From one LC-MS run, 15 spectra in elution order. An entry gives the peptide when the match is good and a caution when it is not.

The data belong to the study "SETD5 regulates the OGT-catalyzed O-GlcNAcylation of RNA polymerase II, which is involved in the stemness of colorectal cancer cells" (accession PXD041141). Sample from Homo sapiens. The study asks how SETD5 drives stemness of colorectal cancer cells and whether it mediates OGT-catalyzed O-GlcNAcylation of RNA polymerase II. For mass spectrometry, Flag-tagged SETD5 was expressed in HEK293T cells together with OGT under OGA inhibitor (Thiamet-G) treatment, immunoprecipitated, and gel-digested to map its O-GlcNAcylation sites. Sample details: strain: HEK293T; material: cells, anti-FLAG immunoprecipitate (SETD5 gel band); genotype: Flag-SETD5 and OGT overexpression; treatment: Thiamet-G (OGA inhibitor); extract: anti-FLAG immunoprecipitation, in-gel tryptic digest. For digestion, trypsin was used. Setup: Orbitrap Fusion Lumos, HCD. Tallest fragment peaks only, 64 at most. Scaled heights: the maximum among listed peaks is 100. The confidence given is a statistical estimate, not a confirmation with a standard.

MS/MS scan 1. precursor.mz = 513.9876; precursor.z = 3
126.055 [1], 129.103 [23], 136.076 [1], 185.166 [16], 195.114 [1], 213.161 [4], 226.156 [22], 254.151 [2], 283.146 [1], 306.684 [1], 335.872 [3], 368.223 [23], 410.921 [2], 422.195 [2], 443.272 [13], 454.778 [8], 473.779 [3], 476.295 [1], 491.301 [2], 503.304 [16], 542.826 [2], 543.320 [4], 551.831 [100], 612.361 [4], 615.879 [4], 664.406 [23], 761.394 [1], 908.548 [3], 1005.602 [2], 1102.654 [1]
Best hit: LVPKPPPAKPSRPR
Conf.: 90%
Could also be: none found
Theoretical neutral mass: 1538.9409 Da | Mass error: +0.0 ppm | Species: Homo sapiens
Peak assignments: 551.83: y10++ | 664.41: y12++ | 226.16: int. PK | 503.30: y9++ | 185.17: a2 | 443.27: y12+++ | 454.78: y8++ | 213.16: b2 | 612.36: y5 | 543.32: y10-NH3++ | 615.88: y11++ | 908.55: y8 | 1005.60: y9 | 491.30: int. PPPAK | 542.83: y10-H2O++ | 410.92: y11+++ | 195.11: int. PP | 306.68: y5++ | 1102.65: y10 | 476.30: y13+++

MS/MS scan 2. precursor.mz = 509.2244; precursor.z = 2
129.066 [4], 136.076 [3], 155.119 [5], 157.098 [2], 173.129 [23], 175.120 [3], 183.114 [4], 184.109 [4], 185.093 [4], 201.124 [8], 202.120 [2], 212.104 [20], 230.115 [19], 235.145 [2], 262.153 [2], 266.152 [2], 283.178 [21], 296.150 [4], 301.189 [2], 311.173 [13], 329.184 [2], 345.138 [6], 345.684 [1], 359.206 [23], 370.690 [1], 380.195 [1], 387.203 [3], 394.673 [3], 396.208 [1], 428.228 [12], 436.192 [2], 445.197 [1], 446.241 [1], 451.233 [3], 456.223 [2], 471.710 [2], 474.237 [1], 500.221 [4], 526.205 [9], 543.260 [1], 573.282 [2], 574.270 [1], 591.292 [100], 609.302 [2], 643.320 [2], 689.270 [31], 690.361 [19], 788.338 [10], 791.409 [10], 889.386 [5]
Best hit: GATVYS(+79.97)PSR
Conf.: 99%
Could also be: none found
Theoretical neutral mass: 1016.4328 Da | Mass error: +1.4 ppm | Species: Homo sapiens
Peak assignments: 591.29: y5-H3PO4 | 689.27: y5 | 173.13: int. TV-CO | 359.21: y3 | 212.10: b3-H2O | 230.12: b3 | 690.36: y6-H3PO4 | 311.17: b4-H2O | 428.23: y4-H3PO4 | 788.34: y6 | 791.41: y7-H3PO4 | 526.21: y4 | 201.12: int. TV | 345.14: y5++ | 889.39: y7 | 183.11: int. TV-H2O | 296.15: y5-H3PO4++ | 129.07: b2 | 500.22: p-H2O++ | 185.09: int. PS | 175.12: y1 | 136.08: Imm-Y | 394.67: y6++ | 301.19: a4 | 436.19: y7-H2O++ | 329.18: b4 | 157.10: int. PS-CO | 471.71: y8-H2O++ | 262.15: y2 | 202.12: a3 | 445.20: y7++ | 474.24: b5-H2O | 345.68: y6-H3PO4++ | 396.21: y7-H3PO4++

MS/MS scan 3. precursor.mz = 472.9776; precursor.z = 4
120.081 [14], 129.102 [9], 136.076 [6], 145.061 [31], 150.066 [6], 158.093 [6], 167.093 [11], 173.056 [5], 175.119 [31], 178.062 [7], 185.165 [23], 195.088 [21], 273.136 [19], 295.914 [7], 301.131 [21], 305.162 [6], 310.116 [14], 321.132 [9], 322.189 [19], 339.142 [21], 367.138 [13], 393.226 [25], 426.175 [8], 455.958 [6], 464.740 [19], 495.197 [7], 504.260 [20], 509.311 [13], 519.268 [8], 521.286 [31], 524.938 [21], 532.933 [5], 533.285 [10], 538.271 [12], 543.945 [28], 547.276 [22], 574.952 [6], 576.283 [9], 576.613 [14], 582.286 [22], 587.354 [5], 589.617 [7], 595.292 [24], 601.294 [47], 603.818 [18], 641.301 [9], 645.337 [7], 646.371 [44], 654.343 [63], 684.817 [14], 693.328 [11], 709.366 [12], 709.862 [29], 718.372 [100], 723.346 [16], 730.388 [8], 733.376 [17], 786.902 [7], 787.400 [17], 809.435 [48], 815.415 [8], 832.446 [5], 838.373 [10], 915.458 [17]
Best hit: SGDGHQTLVRN(+0.98)SDQAFR
Conf.: 98%
Could also be: none found
Theoretical neutral mass: 1887.8824 Da | Mass error: -0.6 ppm | Species: Homo sapiens
Peak assignments: 718.37: y12++ | 654.34: y11++ | 601.29: y16+++ | 145.06: b2 | 521.29: y4 | 175.12: y1 | 709.86: y12-NH3++ | 543.95: y14+++ | 393.23: y3 | 582.29: y15+++ | 547.28: y9++ | 524.94: y13+++ | 195.09: int. GH | 504.26: y4-NH3 | 322.19: y2 | 603.82: y10++ | 723.35: y6 | 120.08: Imm-F | 310.12: int. DGH | 684.82: b13++ | 367.14: int. GDGH | 538.27: y9-H2O++ | 709.37: y12-H2O++ | 167.09: int. GH-CO | 838.37: y7 | 815.42: y14++ | 786.90: y13++ | 645.34: y11-H2O++ | 158.09: y1-NH3 | 305.16: y2-NH3 | 173.06: int. GD

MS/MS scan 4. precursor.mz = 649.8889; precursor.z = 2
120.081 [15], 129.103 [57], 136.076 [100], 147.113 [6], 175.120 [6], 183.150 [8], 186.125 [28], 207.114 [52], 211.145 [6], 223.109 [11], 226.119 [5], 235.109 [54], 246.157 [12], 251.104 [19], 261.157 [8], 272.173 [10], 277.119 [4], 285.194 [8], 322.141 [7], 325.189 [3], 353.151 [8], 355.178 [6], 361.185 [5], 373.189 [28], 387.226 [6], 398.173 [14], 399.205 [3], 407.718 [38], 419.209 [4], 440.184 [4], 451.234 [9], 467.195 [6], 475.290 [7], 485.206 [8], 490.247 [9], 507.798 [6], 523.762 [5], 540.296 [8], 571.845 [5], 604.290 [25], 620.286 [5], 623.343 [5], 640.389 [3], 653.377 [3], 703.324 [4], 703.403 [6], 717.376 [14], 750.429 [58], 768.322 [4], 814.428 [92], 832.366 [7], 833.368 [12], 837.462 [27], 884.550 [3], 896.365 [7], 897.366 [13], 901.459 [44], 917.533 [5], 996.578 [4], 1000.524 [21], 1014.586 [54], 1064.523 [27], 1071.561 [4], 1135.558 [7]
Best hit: VGKPTILDTINK
Conf.: 90%
Could also be: none found
Theoretical neutral mass: 1297.7606 Da | Mass error: +2.1 ppm | Species: Homo sapiens
Peak assignments: 129.10: a2 | 1014.59: y9 | 261.16: y2 | 285.19: b3 | 475.29: y4 | 147.11: y1 | 507.80: y9++ | 703.40: y6 | 917.53: y8 | 571.85: y10++ | 996.58: y9-H2O

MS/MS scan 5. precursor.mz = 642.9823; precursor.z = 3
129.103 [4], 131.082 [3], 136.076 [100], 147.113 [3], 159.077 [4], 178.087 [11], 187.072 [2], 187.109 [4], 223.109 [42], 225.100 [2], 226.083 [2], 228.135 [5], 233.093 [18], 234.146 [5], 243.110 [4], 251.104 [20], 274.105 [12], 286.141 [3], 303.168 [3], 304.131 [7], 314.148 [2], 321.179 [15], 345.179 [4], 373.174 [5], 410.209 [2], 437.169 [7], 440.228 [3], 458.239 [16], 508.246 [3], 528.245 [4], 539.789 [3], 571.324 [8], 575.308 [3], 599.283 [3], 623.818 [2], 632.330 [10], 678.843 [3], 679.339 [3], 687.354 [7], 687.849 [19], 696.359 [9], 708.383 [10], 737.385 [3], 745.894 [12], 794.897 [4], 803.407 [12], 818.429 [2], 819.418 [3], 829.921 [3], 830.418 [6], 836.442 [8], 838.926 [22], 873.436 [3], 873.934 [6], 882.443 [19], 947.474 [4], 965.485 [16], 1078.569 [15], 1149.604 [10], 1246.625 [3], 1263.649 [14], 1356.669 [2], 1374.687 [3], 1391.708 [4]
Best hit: YSADVQNALEQHLHSSK
Conf.: 99%
Could also be: none found
Theoretical neutral mass: 1925.9232 Da | Mass error: +1.0 ppm | Species: Homo sapiens
Peak assignments: 136.08: Imm-Y | 223.11: a2 | 838.93: y15++ | 251.10: b2 | 882.44: y16++ | 687.85: y12-NH3++ | 233.09: b2-H2O | 965.49: y8 | 458.24: y4 | 321.18: y3 | 1078.57: y9 | 1263.65: y11 | 745.89: y13++ | 803.41: y14++ | 274.11: int. SAD | 1149.60: y10 | 708.38: y6 | 632.33: y11++ | 696.36: y12++ | 836.44: y7 | 571.32: y5 | 304.13: b3-H2O | 437.17: b4 | 687.35: y12-H2O++ | 873.93: y16-NH3++ | 830.42: y15-NH3++ | 228.14: int. VQ | 234.15: y2 | 373.17: int. SADV | 1391.71: y12 | 947.47: y8-H2O | 243.11: int. QN | 129.10: y1-H2O | 794.90: y14-NH3++ | 159.08: int. SA | 819.42: y7-NH3 | 147.11: y1 | 829.92: y15-H2O++ | 131.08: int. SA-CO | 286.14: int. ADV | 873.44: y16-H2O++ | 303.17: y3-H2O | 1374.69: y12-NH3 | 440.23: y4-H2O | 1246.63: y11-NH3 | 575.31: y10++ | 737.39: y13-NH3++ | 539.79: y9++ | 314.15: int. QNA | 225.10: int. HS | 187.07: int. AD | 818.43: y7-H2O | 410.21: y7-NH3++ | 623.82: y11-NH3++

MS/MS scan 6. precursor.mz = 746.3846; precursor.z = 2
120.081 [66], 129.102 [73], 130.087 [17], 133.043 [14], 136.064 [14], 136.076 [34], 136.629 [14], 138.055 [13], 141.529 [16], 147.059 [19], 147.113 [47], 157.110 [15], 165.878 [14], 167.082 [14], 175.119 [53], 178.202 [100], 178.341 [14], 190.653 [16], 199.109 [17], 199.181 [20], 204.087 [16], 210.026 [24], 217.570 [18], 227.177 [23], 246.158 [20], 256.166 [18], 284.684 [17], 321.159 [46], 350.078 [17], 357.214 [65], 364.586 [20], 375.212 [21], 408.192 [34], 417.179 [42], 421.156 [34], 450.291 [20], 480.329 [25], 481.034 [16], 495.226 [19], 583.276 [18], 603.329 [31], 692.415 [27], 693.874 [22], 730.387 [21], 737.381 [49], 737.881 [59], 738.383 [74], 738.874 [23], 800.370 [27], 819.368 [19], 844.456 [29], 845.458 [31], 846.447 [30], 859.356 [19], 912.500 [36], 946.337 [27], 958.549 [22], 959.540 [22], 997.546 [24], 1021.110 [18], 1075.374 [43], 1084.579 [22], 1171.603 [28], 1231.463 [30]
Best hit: RPLLPDGTFSSC(+71.04)K
Conf.: 90%
Could also be: none found
Theoretical neutral mass: 1490.7551 Da | Mass error: -0.3 ppm | Species: Homo sapiens
Peak assignments: 738.38: p-NH3++ isotope | 129.10: y1-H2O | 120.08: Imm-F | 737.88: p-NH3++ | 737.38: p-H2O++ | 147.11: y1 | 321.16: y2 | 408.19: y3 | 1171.60: b11 | 692.42: b6 | 800.37: y7 | 480.33: b4 | 997.55: b9 | 1084.58: b10 | 495.23: y4 | 130.09: y1-NH3

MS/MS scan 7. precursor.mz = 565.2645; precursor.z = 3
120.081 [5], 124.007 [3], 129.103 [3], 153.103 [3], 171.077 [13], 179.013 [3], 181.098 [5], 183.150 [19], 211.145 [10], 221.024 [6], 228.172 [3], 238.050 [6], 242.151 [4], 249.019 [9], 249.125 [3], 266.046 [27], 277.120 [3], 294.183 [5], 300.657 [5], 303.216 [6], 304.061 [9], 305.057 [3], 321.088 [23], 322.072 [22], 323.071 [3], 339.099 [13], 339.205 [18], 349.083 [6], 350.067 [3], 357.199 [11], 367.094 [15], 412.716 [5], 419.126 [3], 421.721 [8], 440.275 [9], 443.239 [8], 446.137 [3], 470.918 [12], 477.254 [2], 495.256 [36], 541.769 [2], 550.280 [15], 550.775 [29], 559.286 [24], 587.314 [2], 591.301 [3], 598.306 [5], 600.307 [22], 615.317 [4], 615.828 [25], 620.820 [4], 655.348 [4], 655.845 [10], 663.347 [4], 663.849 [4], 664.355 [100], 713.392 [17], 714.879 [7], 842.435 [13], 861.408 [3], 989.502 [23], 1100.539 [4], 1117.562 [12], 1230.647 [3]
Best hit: C(+47.98)NTPLQFELC(+57.02)HRK
Conf.: 85%
Could also be: none found
Theoretical neutral mass: 1692.7712 Da | Mass error: +0.3 ppm | Species: Homo sapiens
Peak assignments: 664.36: y10++ | 495.26: y7++ | 550.78: y8-NH3++ | 266.05: b2 | 615.83: y9++ | 559.29: y8++ | 989.50: y7 | 600.31: y4 | 183.15: int. PL-CO | 339.21: int. PLQ | 713.39: y5 | 550.28: y8-H2O++ | 367.09: b3 | 339.10: a3 | 842.44: y6 | 1117.56: y8 | 357.20: y5++ | 211.15: int. PL | 655.85: y10-NH3++ | 440.28: y3 | 249.02: b2-NH3 | 443.24: y10+++ | 421.72: y6++ | 714.88: y11++ | 238.05: a2 | 303.22: y2 | 349.08: b3-H2O | 120.08: Imm-F | 412.72: y6-H2O++ | 300.66: y4++ | 242.15: int. LQ | 615.32: int. PLQFE | 655.35: y10-H2O++ | 1100.54: y8-NH3 | 277.12: int. FE | 129.10: y1-H2O | 350.07: b3-NH3 | 124.01: a1 | 249.13: int. FE-CO | 446.14: b4-H2O | 1230.65: y9

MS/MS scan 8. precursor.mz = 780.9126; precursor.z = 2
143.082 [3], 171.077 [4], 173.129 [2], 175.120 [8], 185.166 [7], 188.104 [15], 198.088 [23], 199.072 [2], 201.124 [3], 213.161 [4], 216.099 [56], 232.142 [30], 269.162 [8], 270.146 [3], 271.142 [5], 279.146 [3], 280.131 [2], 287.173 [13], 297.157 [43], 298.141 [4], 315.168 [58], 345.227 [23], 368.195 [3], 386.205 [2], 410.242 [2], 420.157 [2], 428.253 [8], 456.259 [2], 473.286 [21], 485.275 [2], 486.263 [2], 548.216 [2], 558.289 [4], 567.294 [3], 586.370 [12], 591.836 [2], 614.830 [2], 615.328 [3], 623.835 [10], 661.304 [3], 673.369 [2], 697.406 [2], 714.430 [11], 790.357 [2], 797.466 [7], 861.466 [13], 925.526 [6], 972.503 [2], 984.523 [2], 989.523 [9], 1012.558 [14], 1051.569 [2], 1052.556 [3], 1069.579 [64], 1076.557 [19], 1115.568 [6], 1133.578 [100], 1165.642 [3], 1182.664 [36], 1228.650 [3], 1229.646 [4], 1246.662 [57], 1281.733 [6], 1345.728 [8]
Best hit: NTVIGSQM(+15.99)QLQLGR
Conf.: 99%
Could also be: none found
Theoretical neutral mass: 1559.8090 Da | Mass error: +1.1 ppm | Species: Homo sapiens
Peak assignments: 1133.58: y10 | 1069.58: y10-CH4SO | 315.17: b3 | 1246.66: y11 | 216.10: b2 | 297.16: b3-H2O | 1182.66: y11-CH4SO | 232.14: y2 | 198.09: b2-H2O | 345.23: y3 | 473.29: y4 | 1076.56: y9 | 188.10: a2 | 1012.56: y9-CH4SO | 861.47: y7 | 287.17: a3 | 586.37: y5 | 714.43: y6 | 623.84: y11++ | 989.52: y8 | 1345.73: y12 | 175.12: y1 | 428.25: b4 | 797.47: y7-CH4SO | 185.17: int. VI-CO | 925.53: y8-CH4SO | 1281.73: y12-CH4SO | 1115.57: y10-H2O | 298.14: b3-NH3 | 213.16: int. VI | 558.29: y10-H2O++ | 1229.65: y11-NH3 | 567.29: y10++ | 1228.65: y11-H2O | 201.12: int. TV | 615.33: y11-NH3++ | 173.13: int. TV-CO | 673.37: y12++ | 972.50: y8-NH3 | 614.83: y11-H2O++ | 199.07: b2-NH3 | 386.21: int. IGSQ | 485.28: b5 | 420.16: int. GSQM(+15.99) | 456.26: y4-NH3 | 697.41: y6-NH3 | 410.24: b4-H2O | 591.84: y11-CH4SO++

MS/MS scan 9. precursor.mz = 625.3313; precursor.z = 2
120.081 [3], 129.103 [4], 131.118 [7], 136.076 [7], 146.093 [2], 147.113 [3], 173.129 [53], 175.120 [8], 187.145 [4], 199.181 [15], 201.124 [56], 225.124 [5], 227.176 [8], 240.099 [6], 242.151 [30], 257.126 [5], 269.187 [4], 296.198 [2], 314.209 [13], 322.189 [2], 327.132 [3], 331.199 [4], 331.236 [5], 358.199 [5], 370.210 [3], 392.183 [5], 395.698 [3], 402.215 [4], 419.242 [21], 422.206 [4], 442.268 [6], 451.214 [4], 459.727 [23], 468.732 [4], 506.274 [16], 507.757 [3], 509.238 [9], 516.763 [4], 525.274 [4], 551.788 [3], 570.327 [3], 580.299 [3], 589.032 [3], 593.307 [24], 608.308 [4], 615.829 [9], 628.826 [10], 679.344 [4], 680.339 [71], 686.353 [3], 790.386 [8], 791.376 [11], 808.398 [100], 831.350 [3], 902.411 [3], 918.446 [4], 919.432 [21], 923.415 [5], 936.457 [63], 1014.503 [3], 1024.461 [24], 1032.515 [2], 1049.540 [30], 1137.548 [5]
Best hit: SLLQQSSSPFR
Conf.: 99%
Could also be: none found
Theoretical neutral mass: 1248.6463 Da | Mass error: +1.4 ppm | Species: Homo sapiens
Peak assignments: 808.40: y7 | 680.34: y6 | 936.46: y8 | 201.12: b2 | 173.13: a2 | 1049.54: y9 | 242.15: int. LQ | 593.31: y5 | 459.73: y8-H2O++ | 919.43: y8-NH3 | 419.24: y3 | 506.27: y4 | 199.18: int. LL-CO | 314.21: b3 | 791.38: y7-NH3 | 790.39: y7-H2O | 227.18: int. LL | 175.12: y1 | 442.27: b4 | 257.13: int. QQ | 918.45: y8-H2O | 525.27: y9++ | 402.22: y3-NH3 | 516.76: y9-NH3++ | 468.73: y8++ | 370.21: int. LQQ | 120.08: Imm-F | 395.70: y7-H2O++ | 570.33: b5 | 1032.52: y9-NH3 | 322.19: y2 | 296.20: b3-H2O

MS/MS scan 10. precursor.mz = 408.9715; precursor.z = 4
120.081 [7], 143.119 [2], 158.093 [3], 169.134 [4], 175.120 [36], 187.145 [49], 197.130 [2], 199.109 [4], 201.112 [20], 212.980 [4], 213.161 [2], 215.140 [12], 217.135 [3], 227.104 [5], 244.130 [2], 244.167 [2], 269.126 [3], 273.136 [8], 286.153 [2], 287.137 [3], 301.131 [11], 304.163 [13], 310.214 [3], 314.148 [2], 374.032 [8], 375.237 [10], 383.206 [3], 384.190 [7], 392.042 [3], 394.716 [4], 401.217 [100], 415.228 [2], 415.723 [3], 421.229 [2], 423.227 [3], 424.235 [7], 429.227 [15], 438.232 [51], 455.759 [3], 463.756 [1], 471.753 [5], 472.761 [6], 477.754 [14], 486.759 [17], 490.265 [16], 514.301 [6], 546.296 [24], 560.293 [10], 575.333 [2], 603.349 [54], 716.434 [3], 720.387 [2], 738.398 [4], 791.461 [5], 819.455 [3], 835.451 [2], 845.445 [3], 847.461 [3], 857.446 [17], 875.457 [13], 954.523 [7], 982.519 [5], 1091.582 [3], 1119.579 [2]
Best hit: HYIR(+14.02)FGSPFIPER
Conf.: 85%
Could also be: none found
Theoretical neutral mass: 1631.8572 Da | Mass error: -0.2 ppm | Species: Homo sapiens
Peak assignments: 401.22: y3 | 438.23: b7++ | 175.12: y1 | 201.11: y3++ | 857.45: b7-H2O | 486.76: b8++ | 429.23: b7-H2O++ | 477.75: b8-H2O++ | 875.46: b7 | 304.16: y2 | 301.13: b2 | 560.29: b9++ | 273.14: a2 | 384.19: y3-NH3 | 120.08: Imm-F | 514.30: y4 | 227.10: int. PE | 394.72: b6++ | 199.11: int. PE-CO | 158.09: y1-NH3 | 847.46: a7 | 383.21: y3-H2O | 287.14: y2-NH3 | 1091.58: a9 | 1119.58: b9 | 286.15: y2-H2O

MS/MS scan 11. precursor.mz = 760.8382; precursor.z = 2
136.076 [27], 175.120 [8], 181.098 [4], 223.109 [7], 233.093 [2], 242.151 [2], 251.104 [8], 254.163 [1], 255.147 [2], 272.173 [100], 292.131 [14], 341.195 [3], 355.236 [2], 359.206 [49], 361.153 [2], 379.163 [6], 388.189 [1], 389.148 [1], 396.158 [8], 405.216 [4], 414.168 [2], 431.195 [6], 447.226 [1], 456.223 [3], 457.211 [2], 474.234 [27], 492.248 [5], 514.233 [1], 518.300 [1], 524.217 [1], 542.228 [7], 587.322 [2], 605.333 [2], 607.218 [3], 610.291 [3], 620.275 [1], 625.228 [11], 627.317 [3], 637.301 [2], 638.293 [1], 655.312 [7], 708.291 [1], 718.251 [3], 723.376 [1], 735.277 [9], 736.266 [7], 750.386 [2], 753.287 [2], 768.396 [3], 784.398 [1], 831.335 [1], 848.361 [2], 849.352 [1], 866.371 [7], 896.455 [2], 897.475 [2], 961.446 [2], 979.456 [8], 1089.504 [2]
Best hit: YSYQLLQC(+47.98)DSPR
Conf.: 90%
Could also be: none found
Theoretical neutral mass: 1519.6613 Da | Mass error: +0.4 ppm | Species: Homo sapiens
Peak assignments: 272.17: y2 | 359.21: y3 | 474.23: y4 | 136.08: Imm-Y | 292.13: int. YQ | 625.23: y5 | 735.28: y6-H2O | 175.12: y1 | 251.10: b2 | 979.46: y8 | 396.16: b3-H2O | 542.23: b4 | 866.37: y7 | 223.11: a2 | 655.31: b5 | 736.27: y6-NH3 | 379.16: int. SYQ | 492.25: int. SYQL | 405.22: int. YQL | 607.22: y5-H2O | 456.22: y4-H2O | 341.20: y3-H2O | 627.32: a5 | 768.40: b6 | 637.30: b5-H2O | 242.15: int. QL | 848.36: y7-H2O | 1089.50: y9-H2O | 233.09: b2-H2O | 414.17: b3 | 361.15: int. SYQ-H2O | 355.24: int. QLL | 457.21: y4-NH3 | 753.29: y6 | 896.46: b7 | 750.39: b6-H2O | 961.45: y8-H2O | 255.15: y2-NH3 | 524.22: b4-H2O | 518.30: int. YQLL | 514.23: a4 | 849.35: y7-NH3 | 254.16: y2-H2O

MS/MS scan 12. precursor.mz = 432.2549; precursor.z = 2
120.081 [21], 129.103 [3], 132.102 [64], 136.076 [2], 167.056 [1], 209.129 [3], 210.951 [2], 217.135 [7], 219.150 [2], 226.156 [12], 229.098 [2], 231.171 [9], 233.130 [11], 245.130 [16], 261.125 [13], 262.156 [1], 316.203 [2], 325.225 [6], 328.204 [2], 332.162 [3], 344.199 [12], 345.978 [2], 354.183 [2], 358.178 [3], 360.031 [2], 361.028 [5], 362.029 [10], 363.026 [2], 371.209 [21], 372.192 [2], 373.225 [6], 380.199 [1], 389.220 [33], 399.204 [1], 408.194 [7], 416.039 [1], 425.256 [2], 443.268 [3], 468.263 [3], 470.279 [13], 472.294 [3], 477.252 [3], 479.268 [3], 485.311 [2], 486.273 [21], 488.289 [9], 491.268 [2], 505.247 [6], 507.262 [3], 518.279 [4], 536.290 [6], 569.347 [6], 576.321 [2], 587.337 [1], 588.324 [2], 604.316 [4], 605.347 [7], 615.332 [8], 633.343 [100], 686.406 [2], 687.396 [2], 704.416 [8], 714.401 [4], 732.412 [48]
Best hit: KPYPFVL
Conf.: 95%
Could also be: none found
Theoretical neutral mass: 862.4953 Da | Mass error: -0.0 ppm | Species: Homo sapiens
Peak assignments: 633.34: b5 | 132.10: y1 | 732.41: b6 | 389.22: b3 | 371.21: b3-H2O | 486.27: b4 | 120.08: Imm-F | 245.13: int. PF | 261.13: int. PY | 344.20: int. PFV | 226.16: b2 | 233.13: int. PY-CO | 231.17: y2 | 704.42: a6 | 615.33: b5-H2O | 217.14: int. PF-CO | 605.35: a5 | 408.19: int. YPF | 505.25: int. PYPF | 604.32: int. PYPFV | 714.40: b6-H2O | 507.26: int. YPFV | 468.26: b4-H2O | 358.18: int. PYP | 209.13: b2-NH3 | 136.08: Imm-Y | 372.19: b3-NH3

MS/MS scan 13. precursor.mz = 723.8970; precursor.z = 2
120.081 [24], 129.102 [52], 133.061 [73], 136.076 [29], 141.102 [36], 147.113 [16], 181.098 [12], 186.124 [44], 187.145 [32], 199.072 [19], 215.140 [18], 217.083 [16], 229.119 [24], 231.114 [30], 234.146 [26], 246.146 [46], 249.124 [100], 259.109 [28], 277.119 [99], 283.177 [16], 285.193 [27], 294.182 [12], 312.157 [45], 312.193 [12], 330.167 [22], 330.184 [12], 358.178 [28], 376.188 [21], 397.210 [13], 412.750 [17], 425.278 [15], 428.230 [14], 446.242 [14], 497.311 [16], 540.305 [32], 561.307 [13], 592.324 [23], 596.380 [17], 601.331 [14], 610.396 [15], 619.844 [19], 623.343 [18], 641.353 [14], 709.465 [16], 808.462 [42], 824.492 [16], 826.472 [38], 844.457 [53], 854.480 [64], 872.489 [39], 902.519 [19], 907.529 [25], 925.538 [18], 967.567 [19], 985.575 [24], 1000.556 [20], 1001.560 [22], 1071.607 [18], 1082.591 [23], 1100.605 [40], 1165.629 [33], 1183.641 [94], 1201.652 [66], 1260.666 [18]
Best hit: EFVGKPTILDTIN
Conf.: 99%
Could also be: none found
Theoretical neutral mass: 1445.7766 Da | Mass error: +2.0 ppm | Species: Homo sapiens
Peak assignments: 249.12: a2 | 277.12: b2 | 1183.64: b11-H2O | 133.06: y1 | 1201.65: b11 | 854.48: b8-H2O | 246.15: y2 | 186.12: int. GK | 1100.61: b10 | 872.49: b8 | 187.15: int. TI-CO | 540.31: int. PTILD | 358.18: b3-H2O | 259.11: b2-H2O | 285.19: int. VGK | 229.12: y2-NH3 | 120.08: Imm-F | 985.58: b9 | 1082.59: b10-H2O | 592.32: b11-H2O++ | 330.17: y3-NH3 | 376.19: b3 | 967.57: b9-H2O | 199.07: int. DT-H2O | 215.14: int. TI | 1071.61: y10 | 283.18: int. GKP | 217.08: int. DT | 425.28: int. PTIL | 601.33: b11++ | 641.35: int. PTILDT | 561.31: b5 | 294.18: int. PTI-H2O | 312.19: int. PTI

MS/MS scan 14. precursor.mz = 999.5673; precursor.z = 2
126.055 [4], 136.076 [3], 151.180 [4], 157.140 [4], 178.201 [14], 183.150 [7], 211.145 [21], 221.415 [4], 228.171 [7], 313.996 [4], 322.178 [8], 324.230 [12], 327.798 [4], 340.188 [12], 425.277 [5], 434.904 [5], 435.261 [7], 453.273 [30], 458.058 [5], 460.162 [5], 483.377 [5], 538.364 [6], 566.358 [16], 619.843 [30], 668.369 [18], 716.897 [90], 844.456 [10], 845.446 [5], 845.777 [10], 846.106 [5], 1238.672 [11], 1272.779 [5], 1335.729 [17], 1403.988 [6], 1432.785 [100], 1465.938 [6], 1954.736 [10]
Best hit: ELPLLPPPPSLPTIGAETR
Conf.: 90%
Could also be: none found
Theoretical neutral mass: 1997.1197 Da | Mass error: +0.2 ppm | Species: Homo sapiens
Peak assignments: 1432.79: y14 | 716.90: y14++ | 453.27: b4 | 619.84: y12++ | 211.15: int. LP | 668.37: y13++ | 1335.73: y13 | 566.36: b5 | 324.23: int. LPL | 340.19: b3 | 1238.67: y12 | 844.46: y8 | 322.18: b3-H2O | 183.15: int. LP-CO | 435.26: b4-H2O | 538.36: a5 | 425.28: a4

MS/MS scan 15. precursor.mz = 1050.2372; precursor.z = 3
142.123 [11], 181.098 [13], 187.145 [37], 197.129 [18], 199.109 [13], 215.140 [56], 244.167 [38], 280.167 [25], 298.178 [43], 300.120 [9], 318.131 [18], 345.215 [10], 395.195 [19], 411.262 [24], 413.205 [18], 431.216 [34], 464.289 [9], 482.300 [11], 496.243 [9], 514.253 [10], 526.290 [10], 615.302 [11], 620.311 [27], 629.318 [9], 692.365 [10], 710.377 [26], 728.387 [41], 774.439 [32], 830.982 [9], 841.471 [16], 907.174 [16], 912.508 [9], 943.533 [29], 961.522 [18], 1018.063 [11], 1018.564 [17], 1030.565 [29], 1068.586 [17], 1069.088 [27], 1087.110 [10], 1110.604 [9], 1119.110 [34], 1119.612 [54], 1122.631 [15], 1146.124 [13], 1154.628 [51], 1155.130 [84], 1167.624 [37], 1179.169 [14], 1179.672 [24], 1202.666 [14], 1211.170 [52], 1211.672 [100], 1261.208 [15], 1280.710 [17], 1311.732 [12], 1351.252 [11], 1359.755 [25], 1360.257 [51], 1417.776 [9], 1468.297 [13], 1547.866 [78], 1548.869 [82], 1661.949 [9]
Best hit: ITTDPTVLATTLNM(+15.99)LPGLIHSPLIC(+71.04)TTPK
Conf.: 75%
Could also be: none found
Peak assignments: 1211.67: y22++ isotope | 1155.13: y21++ isotope | 1548.87: y14 isotope | 1547.87: y14 | 215.14: b2 | 1119.61: y20++ isotope | 1211.17: y22++ | 1360.26: y25++ isotope | 1154.63: y21++ | 298.18: b3-H2O | 728.39: b7 | 244.17: y2 | 1167.62: y10 | 187.15: a2 | 431.22: b4 | 1119.11: y20++ | 774.44: y14++ | 943.53: y8 | 1030.57: y9 | 1069.09: y19++ isotope | 620.31: y5 | 710.38: b7-H2O | 1359.76: y25++ | 1179.67: y22-CH4SO++ isotope | 411.26: int. PTVL | 961.52: y17++ | 197.13: b2-H2O | 413.21: b4-H2O | 318.13: int. TTD | 1068.59: y19++ | 1280.71: y11 | 1018.56: y18++ isotope | 841.47: b8 | 1122.63: y21-CH4SO++ | 1202.67: y22-NH3++ | 1179.17: y22-CH4SO++ | 199.11: int. PT | 181.10: int. PT-H2O | 1146.12: y21-NH3++ | 1018.06: y18++ | 1351.25: y25-NH3++ | 482.30: int. PTVLA | 1087.11: y20-CH4SO++ | 345.22: y3 | 300.12: int. TTD-H2O | 629.32: b6 | 912.51: b9 | 830.98: y15++ | 1110.60: y20-NH3++